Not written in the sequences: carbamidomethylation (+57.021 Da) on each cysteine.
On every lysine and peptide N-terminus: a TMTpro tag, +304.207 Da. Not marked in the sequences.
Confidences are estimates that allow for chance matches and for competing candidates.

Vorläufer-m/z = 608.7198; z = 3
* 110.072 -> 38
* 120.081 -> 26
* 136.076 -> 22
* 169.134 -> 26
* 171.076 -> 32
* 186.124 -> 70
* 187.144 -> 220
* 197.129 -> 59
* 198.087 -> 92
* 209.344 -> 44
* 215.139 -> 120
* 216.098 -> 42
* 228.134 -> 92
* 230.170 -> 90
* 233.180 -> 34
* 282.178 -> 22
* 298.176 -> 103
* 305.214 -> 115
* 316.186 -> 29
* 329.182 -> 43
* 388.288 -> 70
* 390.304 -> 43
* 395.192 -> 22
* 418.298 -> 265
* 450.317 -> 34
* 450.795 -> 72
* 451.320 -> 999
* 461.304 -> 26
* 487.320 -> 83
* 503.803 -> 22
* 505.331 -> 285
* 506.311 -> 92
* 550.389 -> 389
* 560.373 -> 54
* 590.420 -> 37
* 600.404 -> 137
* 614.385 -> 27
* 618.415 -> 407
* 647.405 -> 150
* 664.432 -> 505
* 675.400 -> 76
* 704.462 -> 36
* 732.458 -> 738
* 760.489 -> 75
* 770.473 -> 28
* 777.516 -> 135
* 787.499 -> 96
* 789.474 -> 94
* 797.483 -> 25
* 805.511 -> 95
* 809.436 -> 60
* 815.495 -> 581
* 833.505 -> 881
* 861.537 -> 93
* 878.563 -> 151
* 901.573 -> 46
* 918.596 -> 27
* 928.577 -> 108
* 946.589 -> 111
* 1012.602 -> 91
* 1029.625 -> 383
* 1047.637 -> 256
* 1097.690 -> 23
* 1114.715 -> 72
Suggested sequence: ISLNTLTLNVK
Assignment confidence: 0.99
Modifications: only the fixed ones
Share of listed intensity explained: 85%
Backbone bonds with an ion: 10 of 10
Organism: Python bivittatus
Measured neutral mass: 1823.138 Da
Order taken from the database: none
Annotated peaks:
y1: 451.320
y2: 550.389
y3: 664.432
y4: 777.516
y5: 878.563
b1: 418.298
b2: 505.331
b3: 618.415
b4: 732.458
b5: 833.505
b6: 946.589
b7: 1047.637
y3-NH3: 647.405
y4-NH3: 760.489
y5-NH3: 861.537
b2-H2O: 487.320
b3-H2O: 600.404
b5-H2O: 815.495
b6-H2O: 928.577
b7-H2O: 1029.625
a1: 390.304
a3: 590.420
a4: 704.462
a5: 805.511
a6: 918.596
internal-TL-CO: 187.144
internal-TL-H2O: 197.129
internal-NT-H2O: 198.087
internal-TL: 215.139
internal-NT: 216.098
internal-LN: 228.134
internal-TLT-H2O: 298.176
internal-TLT: 316.186
internal-LNT: 329.182
cleaved tag: 305.214

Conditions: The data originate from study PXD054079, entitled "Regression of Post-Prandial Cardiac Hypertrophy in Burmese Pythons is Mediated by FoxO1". The sample material stems from Python bivittatus. The protein sample was treated with trypsin for digestion. Spectra from Q Exactive HF-X. Fragment peaks have been charge-reduced to 1+ wherever their charge could be determined.